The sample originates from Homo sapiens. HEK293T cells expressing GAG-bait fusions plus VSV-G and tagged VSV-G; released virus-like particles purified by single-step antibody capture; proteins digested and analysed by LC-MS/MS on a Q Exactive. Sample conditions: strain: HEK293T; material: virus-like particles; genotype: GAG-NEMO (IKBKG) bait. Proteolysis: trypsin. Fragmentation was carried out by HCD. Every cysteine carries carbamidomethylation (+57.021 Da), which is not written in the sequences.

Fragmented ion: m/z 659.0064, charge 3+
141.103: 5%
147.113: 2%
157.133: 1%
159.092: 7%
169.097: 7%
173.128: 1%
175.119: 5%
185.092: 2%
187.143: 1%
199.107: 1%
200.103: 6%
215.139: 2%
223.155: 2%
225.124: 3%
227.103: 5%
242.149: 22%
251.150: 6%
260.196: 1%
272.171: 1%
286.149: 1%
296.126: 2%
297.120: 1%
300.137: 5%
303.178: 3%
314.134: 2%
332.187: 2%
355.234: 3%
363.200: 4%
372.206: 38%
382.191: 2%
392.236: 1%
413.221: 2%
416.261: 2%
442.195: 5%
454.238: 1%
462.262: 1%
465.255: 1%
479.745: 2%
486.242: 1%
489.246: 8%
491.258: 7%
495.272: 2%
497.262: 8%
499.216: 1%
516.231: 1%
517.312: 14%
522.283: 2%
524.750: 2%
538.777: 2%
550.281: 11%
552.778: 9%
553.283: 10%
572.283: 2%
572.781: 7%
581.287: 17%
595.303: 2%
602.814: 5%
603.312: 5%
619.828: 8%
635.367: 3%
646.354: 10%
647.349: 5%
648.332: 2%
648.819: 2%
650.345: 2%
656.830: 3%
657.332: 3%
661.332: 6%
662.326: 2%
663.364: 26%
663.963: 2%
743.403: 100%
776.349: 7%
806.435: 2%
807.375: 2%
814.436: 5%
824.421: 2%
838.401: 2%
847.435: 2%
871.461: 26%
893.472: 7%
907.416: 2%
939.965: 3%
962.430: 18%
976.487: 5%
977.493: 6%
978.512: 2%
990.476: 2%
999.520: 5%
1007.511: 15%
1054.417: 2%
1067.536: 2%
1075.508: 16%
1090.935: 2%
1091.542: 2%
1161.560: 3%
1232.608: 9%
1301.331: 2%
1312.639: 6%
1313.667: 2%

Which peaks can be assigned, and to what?
141.103: a2; 169.097: b2; 175.119: y1; 185.092: int(PS); 187.143: int(TL-28); 199.107: int(PE-28); 215.139: int(TL); 223.155: int(LH-28); 227.103: int(PE); 242.149: int(LQ); 251.150: int(LH); 286.149: y2-17; 296.126: int(PSE-18); 300.137: b3; 303.178: y2; 314.134: int(PSE); 332.187: b6(2+); 363.200: y6-18(2+); 372.206: y6(2+); 382.191: int(MLH); 413.221: b4; 416.261: y3; 442.195: int(PSEQ); 479.745: b9-18(2+); 491.258: y9-18(2+); 495.272: int(MLHL); 499.216: int(PSEQG); 517.312: y4; 522.283: a5; 550.281: b5; 552.778: b10(2+); 553.283: b10(2+) 13C; 572.283: b11-18(2+); 572.781: b11-17(2+); 581.287: b11(2+); 635.367: a6; 646.354: y5; 656.830: y12(2+); 657.332: y12(2+) 13C; 663.364: b6; 743.403: y6; 814.436: y7; 871.461: y8; 976.487: b9; 999.520: y9; 1161.560: b11; 1232.608: b12; 1312.639: y12

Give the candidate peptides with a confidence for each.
{"PAMLHLPSEQGAPETLQR": "99%"}

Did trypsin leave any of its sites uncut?
No missed sites.

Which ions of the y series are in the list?
y1, y2, y3, y4, y5, y6, y7, y8, y9 and y12.

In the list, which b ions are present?
b2, b3, b4, b5, b6, b9, b10, b11 and b12.

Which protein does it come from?
NF-kappa-B essential modulator (IKBKG, Q9Y6K9), residues 36 to 53.